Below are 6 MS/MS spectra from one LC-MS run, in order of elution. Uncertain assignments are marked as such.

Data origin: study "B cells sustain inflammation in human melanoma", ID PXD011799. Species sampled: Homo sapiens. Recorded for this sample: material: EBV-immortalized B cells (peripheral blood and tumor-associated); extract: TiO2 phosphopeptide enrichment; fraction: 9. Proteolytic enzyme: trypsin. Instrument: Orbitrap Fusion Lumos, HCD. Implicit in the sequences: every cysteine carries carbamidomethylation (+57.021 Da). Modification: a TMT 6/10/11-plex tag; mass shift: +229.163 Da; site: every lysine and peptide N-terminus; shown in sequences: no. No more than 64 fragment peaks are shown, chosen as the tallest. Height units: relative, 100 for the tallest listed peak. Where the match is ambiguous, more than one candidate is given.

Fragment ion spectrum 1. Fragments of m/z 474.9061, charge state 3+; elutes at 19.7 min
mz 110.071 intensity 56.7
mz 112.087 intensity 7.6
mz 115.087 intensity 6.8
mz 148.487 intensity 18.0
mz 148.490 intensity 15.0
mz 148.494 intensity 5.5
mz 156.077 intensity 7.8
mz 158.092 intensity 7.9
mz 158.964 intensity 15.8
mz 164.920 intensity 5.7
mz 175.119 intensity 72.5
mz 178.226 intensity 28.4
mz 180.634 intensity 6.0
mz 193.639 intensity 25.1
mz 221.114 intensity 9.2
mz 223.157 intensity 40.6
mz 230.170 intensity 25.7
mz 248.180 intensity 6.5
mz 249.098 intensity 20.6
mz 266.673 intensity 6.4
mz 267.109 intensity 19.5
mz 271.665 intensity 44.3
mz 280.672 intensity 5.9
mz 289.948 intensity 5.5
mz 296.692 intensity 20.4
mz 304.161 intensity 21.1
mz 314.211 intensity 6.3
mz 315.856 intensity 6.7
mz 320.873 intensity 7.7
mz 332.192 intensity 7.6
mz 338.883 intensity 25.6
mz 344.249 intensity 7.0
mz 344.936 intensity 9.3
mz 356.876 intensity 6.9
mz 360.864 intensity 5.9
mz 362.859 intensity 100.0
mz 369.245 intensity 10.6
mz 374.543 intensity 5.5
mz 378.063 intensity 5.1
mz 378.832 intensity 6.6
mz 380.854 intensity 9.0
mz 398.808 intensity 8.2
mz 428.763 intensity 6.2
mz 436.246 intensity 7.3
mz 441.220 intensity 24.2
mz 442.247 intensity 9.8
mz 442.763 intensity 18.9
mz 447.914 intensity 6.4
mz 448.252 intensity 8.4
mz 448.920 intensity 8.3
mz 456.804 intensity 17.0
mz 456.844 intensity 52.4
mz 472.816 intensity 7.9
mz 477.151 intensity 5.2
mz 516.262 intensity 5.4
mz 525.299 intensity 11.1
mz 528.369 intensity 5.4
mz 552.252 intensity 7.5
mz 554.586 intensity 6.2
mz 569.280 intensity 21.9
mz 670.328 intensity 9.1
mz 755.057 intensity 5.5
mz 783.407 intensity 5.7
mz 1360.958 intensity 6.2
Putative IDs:
  RSS[Phospho]LTQHER	85%
  RS[Phospho]SLTQHER	10%
Same sequence; the site is what is uncertain.
Chemical formula: C52[13C]4H97N19[15N]O21P; Bond coverage: 7 of 8; Measured neutral mass: 1421.696 Da
What each peak is for the first candidate: 175.119 [y1]; 110.071 [imm H]; 271.665 [b3-H3PO4++]; 230.170 [whole tag]; 193.639 [b1++]; 441.220 [y3]; 569.280 [y4]; 304.161 [y2]; 442.763 [b6-H3PO4++]; 442.247 [precursor-H3PO4+++]; 221.114 [y3++]; 670.328 [y5]; 158.092 [y1-NH3]; 112.087 [imm R-NH3]; 552.252 [y4-NH3]; 783.407 [y6]

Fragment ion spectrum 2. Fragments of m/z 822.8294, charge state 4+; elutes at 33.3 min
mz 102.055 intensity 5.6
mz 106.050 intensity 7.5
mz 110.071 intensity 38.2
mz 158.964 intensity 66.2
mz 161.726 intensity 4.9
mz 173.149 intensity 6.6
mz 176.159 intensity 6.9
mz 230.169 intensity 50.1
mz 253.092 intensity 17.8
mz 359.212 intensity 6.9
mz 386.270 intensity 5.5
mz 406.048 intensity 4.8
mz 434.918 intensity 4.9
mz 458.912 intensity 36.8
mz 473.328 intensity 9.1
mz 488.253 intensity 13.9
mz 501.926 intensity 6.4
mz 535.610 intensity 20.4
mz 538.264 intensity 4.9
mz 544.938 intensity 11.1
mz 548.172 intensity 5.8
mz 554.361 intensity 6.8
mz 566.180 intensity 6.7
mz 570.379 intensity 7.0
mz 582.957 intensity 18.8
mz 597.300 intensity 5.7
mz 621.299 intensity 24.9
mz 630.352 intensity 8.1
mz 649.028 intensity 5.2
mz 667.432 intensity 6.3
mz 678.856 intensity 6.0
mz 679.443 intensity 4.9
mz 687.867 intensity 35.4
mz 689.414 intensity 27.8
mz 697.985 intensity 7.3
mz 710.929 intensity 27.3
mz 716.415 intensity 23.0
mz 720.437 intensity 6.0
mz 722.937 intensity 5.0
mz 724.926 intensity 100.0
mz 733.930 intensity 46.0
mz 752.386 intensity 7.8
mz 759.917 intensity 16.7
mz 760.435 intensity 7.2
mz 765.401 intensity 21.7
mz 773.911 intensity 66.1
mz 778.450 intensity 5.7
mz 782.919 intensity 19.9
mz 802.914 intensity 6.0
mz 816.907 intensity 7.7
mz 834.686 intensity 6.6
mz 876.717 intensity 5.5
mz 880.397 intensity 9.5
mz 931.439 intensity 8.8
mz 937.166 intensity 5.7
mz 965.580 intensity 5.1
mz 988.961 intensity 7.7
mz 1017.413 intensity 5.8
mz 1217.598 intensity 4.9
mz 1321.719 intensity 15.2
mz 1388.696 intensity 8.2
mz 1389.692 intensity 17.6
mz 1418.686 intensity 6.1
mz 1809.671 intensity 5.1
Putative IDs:
  EEKREEDEENDNDNES[Phospho]DHDEADS	90%
Chemical formula: C119[13C]8H193N34[15N]2O64P; Bond coverage: 9 of 22; Measured neutral mass: 3287.288 Da
What each peak is: 230.169 [whole tag]; 110.071 [imm H]; 458.912 [b7+++]; 687.867 [b7++]; 621.299 [b11+++]; 582.957 [b10+++]; 488.253 [b2]; 544.938 [b9+++]; 931.439 [b11++]; 630.352 [b6++]; 752.386 [b8++]; 816.907 [b9++]; 106.050 [y1]; 359.212 [b1]; 501.926 [b8+++]; 678.856 [b7-H2O++]; 102.055 [imm E]

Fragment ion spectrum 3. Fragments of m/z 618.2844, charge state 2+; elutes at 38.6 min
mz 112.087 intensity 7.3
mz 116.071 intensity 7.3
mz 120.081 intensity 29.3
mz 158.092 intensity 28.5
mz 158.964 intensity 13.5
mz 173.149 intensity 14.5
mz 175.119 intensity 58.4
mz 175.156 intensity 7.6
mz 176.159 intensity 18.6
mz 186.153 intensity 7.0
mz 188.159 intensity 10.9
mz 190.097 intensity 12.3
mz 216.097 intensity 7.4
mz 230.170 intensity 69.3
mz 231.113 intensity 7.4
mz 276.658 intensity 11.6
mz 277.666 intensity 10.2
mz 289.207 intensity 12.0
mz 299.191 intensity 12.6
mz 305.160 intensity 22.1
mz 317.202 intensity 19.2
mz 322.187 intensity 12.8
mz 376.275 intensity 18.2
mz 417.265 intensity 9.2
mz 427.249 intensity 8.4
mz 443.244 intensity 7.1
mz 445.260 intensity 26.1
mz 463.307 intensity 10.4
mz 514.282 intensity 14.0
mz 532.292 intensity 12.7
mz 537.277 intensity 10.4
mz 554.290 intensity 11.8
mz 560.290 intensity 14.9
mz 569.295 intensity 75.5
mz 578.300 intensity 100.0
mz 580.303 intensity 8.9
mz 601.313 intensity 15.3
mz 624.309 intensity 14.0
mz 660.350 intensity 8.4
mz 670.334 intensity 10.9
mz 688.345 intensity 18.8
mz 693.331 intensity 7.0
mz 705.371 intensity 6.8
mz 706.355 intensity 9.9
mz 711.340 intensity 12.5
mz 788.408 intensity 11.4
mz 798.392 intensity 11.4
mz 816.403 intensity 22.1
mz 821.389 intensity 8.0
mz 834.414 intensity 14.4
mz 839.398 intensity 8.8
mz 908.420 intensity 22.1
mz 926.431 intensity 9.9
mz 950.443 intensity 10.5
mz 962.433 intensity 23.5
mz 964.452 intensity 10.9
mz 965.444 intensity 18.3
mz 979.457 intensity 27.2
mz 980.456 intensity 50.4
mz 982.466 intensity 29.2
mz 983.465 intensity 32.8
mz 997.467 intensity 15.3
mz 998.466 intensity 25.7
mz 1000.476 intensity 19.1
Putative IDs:
  SQS[Phospho]SSQFR	60%
  SQSS[Phospho]SQFR	20%
  S[Phospho]QSSSQFR	15%
Same sequence; the site is what is uncertain.
Measured neutral mass: 1234.554 Da
What each peak is for the first candidate: 569.295 [precursor-H3PO4++]; 230.170 [whole tag]; 175.119 [y1]; 120.081 [imm F]; 158.092 [y1-NH3]; 445.260 [b2]; 816.403 [b6-H3PO4]; 305.160 [y2-NH3]; 317.202 [b1]; 688.345 [b5-H3PO4]; 601.313 [b4-H3PO4]; 514.282 [b3-H3PO4]; 624.309 [y5]; 322.187 [y2]; 289.207 [a1]; 537.277 [y4]; 417.265 [a2]; 427.249 [b2-H2O]; 821.389 [y7-H3PO4]; 112.087 [imm R-NH3]; 693.331 [y6-H3PO4]

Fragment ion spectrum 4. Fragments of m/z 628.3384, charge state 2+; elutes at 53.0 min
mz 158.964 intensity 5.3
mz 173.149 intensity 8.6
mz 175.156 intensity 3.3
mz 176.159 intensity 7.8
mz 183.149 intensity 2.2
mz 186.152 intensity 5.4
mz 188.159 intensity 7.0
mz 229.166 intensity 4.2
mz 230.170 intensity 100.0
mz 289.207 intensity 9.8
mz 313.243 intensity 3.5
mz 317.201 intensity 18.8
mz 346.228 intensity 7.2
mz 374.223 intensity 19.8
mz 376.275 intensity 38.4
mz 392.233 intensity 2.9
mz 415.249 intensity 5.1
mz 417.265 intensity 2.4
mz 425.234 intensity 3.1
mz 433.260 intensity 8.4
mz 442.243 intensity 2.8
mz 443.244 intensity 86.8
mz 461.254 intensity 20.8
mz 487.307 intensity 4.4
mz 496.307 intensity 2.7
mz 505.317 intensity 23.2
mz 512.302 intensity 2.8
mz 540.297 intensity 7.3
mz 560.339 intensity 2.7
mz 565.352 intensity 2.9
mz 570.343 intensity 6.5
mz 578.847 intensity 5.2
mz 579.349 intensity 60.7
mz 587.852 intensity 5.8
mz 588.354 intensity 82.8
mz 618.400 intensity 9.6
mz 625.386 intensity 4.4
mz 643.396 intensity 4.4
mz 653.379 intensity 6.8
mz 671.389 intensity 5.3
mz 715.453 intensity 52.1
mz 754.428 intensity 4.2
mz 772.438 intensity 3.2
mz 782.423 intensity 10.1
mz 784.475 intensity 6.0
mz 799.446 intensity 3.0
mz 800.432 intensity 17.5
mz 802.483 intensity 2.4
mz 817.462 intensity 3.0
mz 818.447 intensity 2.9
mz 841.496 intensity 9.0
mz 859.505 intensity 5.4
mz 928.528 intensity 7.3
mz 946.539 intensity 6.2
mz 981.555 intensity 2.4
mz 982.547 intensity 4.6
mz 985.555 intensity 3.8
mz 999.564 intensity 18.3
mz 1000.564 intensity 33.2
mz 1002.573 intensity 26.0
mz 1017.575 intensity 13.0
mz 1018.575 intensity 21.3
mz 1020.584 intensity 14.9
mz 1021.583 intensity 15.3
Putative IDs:
  SGS[Phospho]PLEK	99%
Chemical formula: C46[13C]8H93N10[15N]2O19P; Bond coverage: 6 of 6; Measured neutral mass: 1254.662 Da
What each peak is: 230.170 [whole tag]; 443.244 [b3-H3PO4]; 579.349 [precursor-H3PO4++]; 715.453 [y4]; 376.275 [y1]; 505.317 [y2]; 374.223 [b2]; 317.201 [b1]; 782.423 [b6-H3PO4]; 289.207 [a1]; 618.400 [y3]; 841.496 [y6-H3PO4]; 540.297 [b4-H3PO4]; 346.228 [a2]; 653.379 [b5-H3PO4]; 784.475 [y5-H3PO4]; 487.307 [y2-H2O]

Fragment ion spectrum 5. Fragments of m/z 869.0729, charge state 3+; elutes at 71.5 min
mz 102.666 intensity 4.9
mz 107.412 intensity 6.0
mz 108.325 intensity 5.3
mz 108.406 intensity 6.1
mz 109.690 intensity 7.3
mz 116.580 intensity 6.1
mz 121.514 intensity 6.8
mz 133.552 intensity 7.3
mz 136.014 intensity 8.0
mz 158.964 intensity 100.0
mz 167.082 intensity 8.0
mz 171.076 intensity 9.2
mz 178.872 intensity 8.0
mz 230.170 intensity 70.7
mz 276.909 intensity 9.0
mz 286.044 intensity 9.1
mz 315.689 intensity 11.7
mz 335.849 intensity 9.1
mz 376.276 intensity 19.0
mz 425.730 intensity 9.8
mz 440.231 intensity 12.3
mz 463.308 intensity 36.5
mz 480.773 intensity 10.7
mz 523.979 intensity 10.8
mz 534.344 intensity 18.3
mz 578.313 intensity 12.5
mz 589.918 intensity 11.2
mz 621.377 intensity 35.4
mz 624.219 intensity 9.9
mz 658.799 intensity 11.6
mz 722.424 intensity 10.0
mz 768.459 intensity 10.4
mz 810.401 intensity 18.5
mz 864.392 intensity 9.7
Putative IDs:
  SFNYS[Phospho]PNSSTSEVSSTSASK	70%
  SFNYSPNSSTSEVS[Phospho]STSASK	5%
Same sequence; the site is what is uncertain.
Measured neutral mass: 2604.197 Da
What each peak is for the first candidate: 230.170 [whole tag]; 463.308 [y2]; 621.377 [y4]; 376.276 [y1]; 810.401 [b5-H3PO4]; 534.344 [y3]; 578.313 [b3]; 440.231 [y7-NH3++]; 722.424 [y5]

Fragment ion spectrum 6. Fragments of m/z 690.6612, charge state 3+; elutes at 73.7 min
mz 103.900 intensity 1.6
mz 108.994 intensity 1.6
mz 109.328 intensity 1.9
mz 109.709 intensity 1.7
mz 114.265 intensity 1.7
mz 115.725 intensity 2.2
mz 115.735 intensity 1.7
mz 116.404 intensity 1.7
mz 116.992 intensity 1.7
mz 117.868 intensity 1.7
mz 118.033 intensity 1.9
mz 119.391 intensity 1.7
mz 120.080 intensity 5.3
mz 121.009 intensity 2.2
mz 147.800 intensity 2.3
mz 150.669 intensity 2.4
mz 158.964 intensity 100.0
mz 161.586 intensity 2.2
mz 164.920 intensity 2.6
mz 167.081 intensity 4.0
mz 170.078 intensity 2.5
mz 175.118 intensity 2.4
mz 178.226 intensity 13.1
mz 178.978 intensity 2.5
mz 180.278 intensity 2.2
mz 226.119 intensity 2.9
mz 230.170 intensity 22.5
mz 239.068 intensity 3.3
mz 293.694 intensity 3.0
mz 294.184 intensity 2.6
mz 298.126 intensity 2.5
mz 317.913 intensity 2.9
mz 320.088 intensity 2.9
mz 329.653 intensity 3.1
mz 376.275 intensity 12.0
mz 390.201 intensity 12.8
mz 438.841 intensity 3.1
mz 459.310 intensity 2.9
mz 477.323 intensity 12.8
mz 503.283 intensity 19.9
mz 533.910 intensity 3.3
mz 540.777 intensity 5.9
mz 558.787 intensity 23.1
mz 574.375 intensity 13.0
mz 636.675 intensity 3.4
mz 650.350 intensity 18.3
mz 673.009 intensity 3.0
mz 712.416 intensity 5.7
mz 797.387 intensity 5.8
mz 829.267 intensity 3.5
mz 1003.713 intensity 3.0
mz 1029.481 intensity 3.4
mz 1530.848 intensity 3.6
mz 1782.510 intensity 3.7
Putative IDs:
  CIFM[Oxidation]SETQSS[Phospho]PTK	65%
  CIFM[Oxidation]SETQS[Phospho]SPTK	15%
  CIFM[Oxidation]S[Phospho]ETQSSPTK	5%
  CIFM[Oxidation]SET[Phospho]QSSPTK	5%
Same sequence; the site is what is uncertain.
Measured neutral mass: 2068.962 Da
What each peak is for the first candidate: 230.170 [whole tag]; 503.283 [b2]; 650.350 [b3]; 574.375 [y3]; 390.201 [b1]; 477.323 [y2]; 376.275 [y1]; 797.387 [b4]; 120.080 [imm F]; 459.310 [y2-H2O]